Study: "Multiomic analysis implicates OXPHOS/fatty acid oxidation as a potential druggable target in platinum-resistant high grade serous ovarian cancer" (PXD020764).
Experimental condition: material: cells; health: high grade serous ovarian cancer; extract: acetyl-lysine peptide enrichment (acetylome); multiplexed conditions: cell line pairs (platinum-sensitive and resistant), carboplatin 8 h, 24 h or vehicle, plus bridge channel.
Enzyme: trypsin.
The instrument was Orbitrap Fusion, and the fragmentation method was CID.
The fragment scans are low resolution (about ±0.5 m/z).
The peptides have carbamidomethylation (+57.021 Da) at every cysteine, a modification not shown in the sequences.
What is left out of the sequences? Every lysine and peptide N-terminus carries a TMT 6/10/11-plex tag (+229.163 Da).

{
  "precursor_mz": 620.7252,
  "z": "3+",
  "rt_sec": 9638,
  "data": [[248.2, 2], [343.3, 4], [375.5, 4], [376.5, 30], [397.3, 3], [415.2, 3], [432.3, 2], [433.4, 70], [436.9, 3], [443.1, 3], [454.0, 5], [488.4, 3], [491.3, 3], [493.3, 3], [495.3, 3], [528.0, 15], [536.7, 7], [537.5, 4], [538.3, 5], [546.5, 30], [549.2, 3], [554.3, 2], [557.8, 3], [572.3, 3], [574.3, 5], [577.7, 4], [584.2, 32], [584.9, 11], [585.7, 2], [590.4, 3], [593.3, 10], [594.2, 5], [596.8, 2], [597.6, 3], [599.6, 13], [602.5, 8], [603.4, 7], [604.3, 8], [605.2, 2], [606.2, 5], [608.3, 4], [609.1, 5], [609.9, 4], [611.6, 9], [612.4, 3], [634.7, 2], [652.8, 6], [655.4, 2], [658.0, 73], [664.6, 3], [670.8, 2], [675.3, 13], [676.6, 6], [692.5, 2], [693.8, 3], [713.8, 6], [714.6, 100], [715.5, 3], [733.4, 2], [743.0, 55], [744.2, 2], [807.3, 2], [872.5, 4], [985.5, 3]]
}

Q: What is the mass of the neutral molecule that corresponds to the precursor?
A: It comes to 1859.154 Da, via (m/z − 1.00728) × 3.

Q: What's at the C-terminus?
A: Lysine (K).

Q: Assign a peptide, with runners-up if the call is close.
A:
1) IPGIYVLSLEIGK - 0.99

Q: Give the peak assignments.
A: 343.3 = b1 | 376.5 = y1 | 433.4 = y2 | 528.0 = b8-18^2 | 546.5 = y3 | 593.3 = b9^2 | 658.0 = b10^2 | 675.3 = y4 | 714.6 = b11^2 | 743.0 = b12^2 | 872.5 = b6

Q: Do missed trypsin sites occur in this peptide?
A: No missed sites.

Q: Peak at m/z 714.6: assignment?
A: m/z 714.6 is due to b11^2, that is, the first 11 residues (IPGIYVLSLEI), charge 2+.